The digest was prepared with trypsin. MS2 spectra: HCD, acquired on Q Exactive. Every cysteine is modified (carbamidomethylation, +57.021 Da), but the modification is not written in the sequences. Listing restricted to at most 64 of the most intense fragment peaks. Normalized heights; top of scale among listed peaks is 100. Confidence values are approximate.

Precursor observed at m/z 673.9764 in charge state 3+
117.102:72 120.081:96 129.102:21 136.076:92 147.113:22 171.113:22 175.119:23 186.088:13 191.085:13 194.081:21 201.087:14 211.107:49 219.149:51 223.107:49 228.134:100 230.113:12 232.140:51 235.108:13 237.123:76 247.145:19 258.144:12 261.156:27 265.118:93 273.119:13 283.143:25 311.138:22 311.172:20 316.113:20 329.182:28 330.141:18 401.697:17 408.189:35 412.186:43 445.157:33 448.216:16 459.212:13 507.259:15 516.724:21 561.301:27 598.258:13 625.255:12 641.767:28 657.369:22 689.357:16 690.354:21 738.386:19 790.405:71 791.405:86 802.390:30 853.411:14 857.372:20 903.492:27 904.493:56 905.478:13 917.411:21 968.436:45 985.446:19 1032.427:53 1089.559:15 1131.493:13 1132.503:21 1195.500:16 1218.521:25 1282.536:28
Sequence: VQTYFVSYN(+0.98)DTGHVM(+15.99)NK
Estimated probability: 0.99
Modified residues: deamidation on N9 and oxidation on M15 | Calculated mass: 2018.9044 Da | Share of listed intensity explained: 44% | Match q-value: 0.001 | Order not shown by the fragments: V1-Q2, Y4-V6, T11-H13
Peak annotations: {"120.081": "immonium F", "129.102": "y(1)-18", "136.076": "immonium Y", "147.113": "y(1)", "211.107": "b(2)-17", "228.134": "b(2)", "261.156": "y(2)", "311.172": "b(3)-18", "329.182": "b(3)", "401.697": "y(7)^2", "408.189": "y(3)", "412.186": "internal-TYF", "459.212": "y(8)^2", "507.259": "y(4)", "516.724": "y(9)^2", "598.258": "y(10)^2", "641.767": "y(11)^2", "738.386": "b(6)", "802.390": "y(7)", "853.411": "y(8)-64", "917.411": "y(8)", "968.436": "y(9)-64", "1032.427": "y(9)", "1195.500": "y(10)", "1218.521": "b(10)", "1282.536": "y(11)"}